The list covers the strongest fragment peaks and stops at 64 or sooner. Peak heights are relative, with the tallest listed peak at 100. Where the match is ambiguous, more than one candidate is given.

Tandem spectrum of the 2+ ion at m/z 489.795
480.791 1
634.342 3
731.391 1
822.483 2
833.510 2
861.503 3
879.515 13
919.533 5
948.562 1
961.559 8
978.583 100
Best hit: RPRGPSPLV
Conf.: 90%
Other possibilities: none in contention
Elemental formula: C43H75N15O11 | Calculated monoisotopic mass: 977.5770 Da | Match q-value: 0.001 | Source protein: Serine/threonine-protein kinase SIK3 (SIK3, Q9Y2K2) | Position in protein: 567-575 | Organism: Homo sapiens | Observed mass: 977.575 Da
Marked peaks:
| m/z | ion |
|---|---|
| 480.79 | p-18^2+ |
| 634.34 | b6-17 |
| 731.39 | b7-17 |
| 822.48 | y8 |
| 833.51 | a8 |
| 861.50 | b8 |
| 978.58 | p |

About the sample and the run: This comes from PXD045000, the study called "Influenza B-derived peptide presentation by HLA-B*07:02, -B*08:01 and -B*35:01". Taxon: Homo sapiens. Conditions of this sample: strain: C1R.B*07:02; material: B-lymphoblastoid cells; genotype: transfected with HLA-B*07:02; treatment: uninfected; extract: HLA class I peptides immunopurified with W6/32 antibody; fraction: pool 3. Data were acquired on peptides that had not been treated with a protease. What were the spectra measured on? Q Exactive.